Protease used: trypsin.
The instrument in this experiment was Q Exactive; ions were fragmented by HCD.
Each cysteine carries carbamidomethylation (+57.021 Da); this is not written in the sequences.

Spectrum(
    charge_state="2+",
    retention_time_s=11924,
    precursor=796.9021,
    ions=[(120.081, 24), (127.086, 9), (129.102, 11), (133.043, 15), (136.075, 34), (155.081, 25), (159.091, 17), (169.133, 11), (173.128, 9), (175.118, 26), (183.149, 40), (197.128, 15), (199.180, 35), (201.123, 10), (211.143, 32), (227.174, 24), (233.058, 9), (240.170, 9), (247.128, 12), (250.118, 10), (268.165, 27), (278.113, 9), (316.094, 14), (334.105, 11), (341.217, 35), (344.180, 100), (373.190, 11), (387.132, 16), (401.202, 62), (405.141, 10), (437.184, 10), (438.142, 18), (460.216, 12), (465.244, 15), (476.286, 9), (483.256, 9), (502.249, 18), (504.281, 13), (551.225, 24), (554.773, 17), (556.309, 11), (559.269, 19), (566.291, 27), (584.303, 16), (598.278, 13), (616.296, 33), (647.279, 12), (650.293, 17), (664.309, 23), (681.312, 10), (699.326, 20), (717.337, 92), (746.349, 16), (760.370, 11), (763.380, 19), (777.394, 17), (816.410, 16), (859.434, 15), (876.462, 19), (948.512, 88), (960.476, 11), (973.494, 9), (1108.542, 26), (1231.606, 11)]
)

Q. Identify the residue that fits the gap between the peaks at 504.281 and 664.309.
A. It works out to 160.028, which fits cysteine (C) with carbamidomethylation (residue mass 160.031).

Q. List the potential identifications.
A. LINYCLVTGGTGPLD
Reliability: almost certain, 99%
Lower-ranked matches: none in contention

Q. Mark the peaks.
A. int(GP-CO) (127.086); Imm-C(cam) (133.043); Imm-Y (136.075); int(GP) (155.081); int(VT-CO) (173.128); int(PL-CO) (183.149); a2+ (199.180); int(VT) (201.123); int(PL) (211.143); b2+ (227.174); y2+ (247.128); int(NY-CO) (250.118); int(GPL) (268.165); int(NY) (278.113); b3+ (341.217); y3+ (344.180); int(CLV) (373.190); y4+ (401.202); int(YCL) (437.184); int(NYC) (438.142); a4+ (476.286); y5+ (502.249); b4+ (504.281); int(INYC) (551.225); y6+ (559.269); y7-H2O+ (598.278); y7+ (616.296); b5-NH3+ (647.279); b5+ (664.309); y8-H2O+ (699.326); y8+ (717.337); b6-NH3+ (760.370); b6+ (777.394); y9+ (816.410); b7-NH3+ (859.434); b7+ (876.462); b8-NH3+ (960.476); b12-H2O+ (1231.606)

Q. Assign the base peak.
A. The signal at m/z 344.180 is annotated y3+: the last 3 residues (PLD), charge 1+.

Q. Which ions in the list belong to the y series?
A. y2, y3, y4, y5, y6, y7, y8 and y9.

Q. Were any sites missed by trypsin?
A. No.